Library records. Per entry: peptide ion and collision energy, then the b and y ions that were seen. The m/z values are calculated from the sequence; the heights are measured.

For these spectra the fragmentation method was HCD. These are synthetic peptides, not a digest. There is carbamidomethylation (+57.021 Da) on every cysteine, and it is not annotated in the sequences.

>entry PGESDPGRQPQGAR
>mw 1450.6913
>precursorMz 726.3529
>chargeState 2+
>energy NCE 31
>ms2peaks
155.081 (9) b2
175.119 (32) y1
284.124 (14) b3
371.156 (7) b4
483.765 (999) y9(2+)
486.183 (79) b5
528.289 (24) y5
584.794 (21) y11(2+)
656.347 (16) y6
796.358 (8) b8
966.523 (44) y9

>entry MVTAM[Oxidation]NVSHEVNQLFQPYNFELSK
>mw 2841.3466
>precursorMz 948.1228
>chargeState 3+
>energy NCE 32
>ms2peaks
231.116 (192) b2
234.145 (129) y2
332.164 (111) b3
347.229 (114) y3
476.271 (94) y4
499.253 (182) y8(2+)
665.300 (111) b12(2+)
729.329 (181) b13(2+)
850.380 (94) b8
900.446 (103) y7
997.499 (999) y8
1116.481 (135) b10
1125.557 (95) y9
1215.550 (131) b11
1272.626 (165) y10
1329.593 (150) b12

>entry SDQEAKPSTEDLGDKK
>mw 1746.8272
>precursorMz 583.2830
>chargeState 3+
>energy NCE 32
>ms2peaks
138.108 (11) y2(2+)
147.113 (225) y1
203.066 (756) b2
275.208 (731) y2
280.674 (151) y5(2+)
330.153 (14) b6(2+)
331.125 (256) b3
338.187 (79) y6(2+)
390.235 (45) y3
402.709 (49) y7(2+)
447.256 (489) y4
453.232 (53) y8(2+)
460.167 (174) b4
531.205 (175) b5
545.275 (782) y10(2+)
560.340 (409) y5
594.754 (31) b11(2+)
609.322 (335) y11(2+)
644.841 (374) y12(2+)
659.299 (33) b6
675.367 (453) y6
709.362 (533) y13(2+)
773.391 (370) y14(2+)
804.410 (184) y7
830.905 (133) y15(2+)
843.384 (47) b8
905.457 (121) y8
944.432 (74) b9
992.490 (136) y9
1073.475 (27) b10
1089.542 (999) y10
1188.501 (92) b11
1217.637 (23) y11
1288.674 (16) y12

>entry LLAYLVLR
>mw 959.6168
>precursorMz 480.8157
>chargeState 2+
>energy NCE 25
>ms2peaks
175.119 (16) y1
227.175 (328) b2
288.203 (22) y2
298.213 (93) b3
332.213 (8) y5(2+)
367.732 (9) y6(2+)
387.271 (66) y3
424.274 (18) y7(2+)
461.276 (19) b4
500.355 (135) y4
574.360 (6) b5
663.419 (240) y5
673.428 (5) b6
734.456 (999) y6
847.540 (102) y7

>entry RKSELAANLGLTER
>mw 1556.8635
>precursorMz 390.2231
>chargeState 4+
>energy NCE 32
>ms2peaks
175.119 (482) y1
251.143 (11) b4(2+)
259.650 (15) y4(2+)
285.203 (15) b2
304.162 (194) y2
307.685 (29) b5(2+)
343.203 (410) b6(2+)
372.235 (13) b3
378.722 (111) b7(2+)
405.209 (999) y3
435.743 (259) b8(2+)
492.285 (23) b9(2+)
501.278 (106) b4
518.293 (466) y4
520.796 (13) b10(2+)
575.315 (591) y5
614.362 (66) b5
685.399 (109) b6
688.399 (18) y6
756.436 (126) b7
870.479 (81) b8

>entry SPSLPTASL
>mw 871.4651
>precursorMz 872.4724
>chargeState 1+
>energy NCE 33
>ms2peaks
132.102 (14) y1
185.092 (174) b2
219.134 (107) y2
272.124 (314) b3
290.171 (79) y3
385.208 (115) b4
391.219 (68) y4
482.261 (18) b5
488.271 (999) y5
583.309 (27) b6
601.356 (63) y6
654.346 (41) b7
741.378 (13) b8
785.440 (13) y8

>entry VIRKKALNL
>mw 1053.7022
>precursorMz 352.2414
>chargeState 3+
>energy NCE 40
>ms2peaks
132.102 (999) y1
213.160 (374) b2
313.229 (287) b5(2+)
348.748 (360) b6(2+)
369.261 (661) b3
405.290 (275) b7(2+)
497.356 (631) b4
625.451 (575) b5
696.488 (576) b6
809.572 (272) b7

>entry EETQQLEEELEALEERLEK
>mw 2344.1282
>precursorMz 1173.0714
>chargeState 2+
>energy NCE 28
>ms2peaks
147.113 (148) y1
259.092 (217) b2
276.155 (178) y2
360.140 (117) b3
389.239 (212) y3
488.199 (186) b4
545.341 (497) y4
616.257 (555) b5
674.383 (631) y5
729.341 (539) b6
803.426 (999) y6
808.904 (14) y13(2+)
858.384 (356) b7
865.446 (62) y14(2+)
916.510 (590) y7
929.476 (264) y15(2+)
978.955 (17) b16(2+)
987.547 (928) y8
993.505 (199) y16(2+)
1035.497 (132) b17(2+)
1044.029 (756) y17(2+)
1100.019 (160) b18(2+)
1108.550 (132) y18(2+)
1229.674 (507) y10
1358.716 (356) y11
1429.633 (103) b12
1487.759 (312) y12
1542.717 (23) b13
1616.801 (307) y13
1729.885 (159) y14
1857.944 (20) y15

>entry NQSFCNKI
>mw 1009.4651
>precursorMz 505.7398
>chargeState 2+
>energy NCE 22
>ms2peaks
132.102 (76) y1
243.109 (746) b2
260.197 (49) y2
330.141 (80) b3
341.173 (7) y5(2+)
374.240 (78) y3
384.689 (5) y6(2+)
440.193 (132) b7(2+)
448.718 (115) y7(2+)
477.209 (24) b4
534.270 (129) y4
681.339 (233) y5
768.371 (999) y6
879.378 (50) b7
896.429 (8) y7

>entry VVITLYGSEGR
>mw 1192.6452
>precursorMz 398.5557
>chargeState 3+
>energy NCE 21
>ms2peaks
199.144 (999) b2
312.228 (161) b3
391.196 (189) y7(2+)
413.276 (244) b4
448.215 (155) y4
505.237 (783) y5
668.300 (803) y6
781.384 (479) y7
882.432 (205) y8

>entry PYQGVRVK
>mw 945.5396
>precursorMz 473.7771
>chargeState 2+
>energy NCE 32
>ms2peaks
147.113 (211) y1
246.181 (23) y2
261.123 (326) b2
343.719 (24) y6(2+)
351.190 (28) b6(2+)
389.182 (96) b3
402.282 (41) y3
425.251 (98) y7(2+)
501.351 (33) y4
558.372 (575) y5
686.431 (999) y6
701.373 (32) b6
800.441 (20) b7
849.494 (700) y7